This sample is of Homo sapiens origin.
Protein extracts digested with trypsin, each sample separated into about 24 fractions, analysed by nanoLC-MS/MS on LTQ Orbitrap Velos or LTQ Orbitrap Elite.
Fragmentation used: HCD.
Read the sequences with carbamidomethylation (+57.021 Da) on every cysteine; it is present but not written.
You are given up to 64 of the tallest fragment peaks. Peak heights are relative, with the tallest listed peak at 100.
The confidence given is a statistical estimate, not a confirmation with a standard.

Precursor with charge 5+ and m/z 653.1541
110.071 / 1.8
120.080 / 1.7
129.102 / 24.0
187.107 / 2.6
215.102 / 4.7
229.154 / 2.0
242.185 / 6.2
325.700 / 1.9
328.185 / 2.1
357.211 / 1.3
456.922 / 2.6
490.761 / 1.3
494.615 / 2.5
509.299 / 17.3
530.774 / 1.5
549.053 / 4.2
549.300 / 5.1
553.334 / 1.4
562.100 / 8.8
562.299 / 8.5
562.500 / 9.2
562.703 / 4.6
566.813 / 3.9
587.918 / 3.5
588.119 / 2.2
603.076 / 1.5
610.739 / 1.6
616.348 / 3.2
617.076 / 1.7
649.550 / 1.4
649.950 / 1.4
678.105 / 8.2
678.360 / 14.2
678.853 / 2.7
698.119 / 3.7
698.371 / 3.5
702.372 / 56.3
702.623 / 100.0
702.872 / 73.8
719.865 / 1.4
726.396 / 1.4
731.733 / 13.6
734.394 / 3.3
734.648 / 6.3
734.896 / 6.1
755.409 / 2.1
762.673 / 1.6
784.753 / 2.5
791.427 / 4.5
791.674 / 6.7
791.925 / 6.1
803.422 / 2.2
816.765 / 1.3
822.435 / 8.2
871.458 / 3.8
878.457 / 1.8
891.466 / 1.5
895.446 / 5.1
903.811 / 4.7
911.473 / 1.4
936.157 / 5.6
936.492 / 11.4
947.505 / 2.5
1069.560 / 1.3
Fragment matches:
immonium H: 110.071
immonium F: 120.080
a2+: 187.107
b2+: 215.102
b6++: 325.700
b3+: 328.185
y12+++: 456.922
b10-H2O++: 490.761
y13+++: 494.615
y9++: 509.299
b5+: 553.334
y10++: 566.813
y11++: 616.348
precursor-H2O^5: 649.550
y19+++: 731.733
y20+++: 755.409
y22+++: 803.422
y23+++: 822.435
y24+++: 871.458
y25+++: 903.811
y26+++: 936.157
y26+++ isotope: 936.492
b18++: 947.505
b11+: 1069.560
Candidate: VDLKPPFGGSAPSERLELHVDGPPPRPQLR, probability 90%
Modifications: none; Backbone bonds with an ion: 14 of 29; Neutral mass: 3260.734 Da; Order taken from the database: V1-D2, G9-S10, P12-E17, G22-R30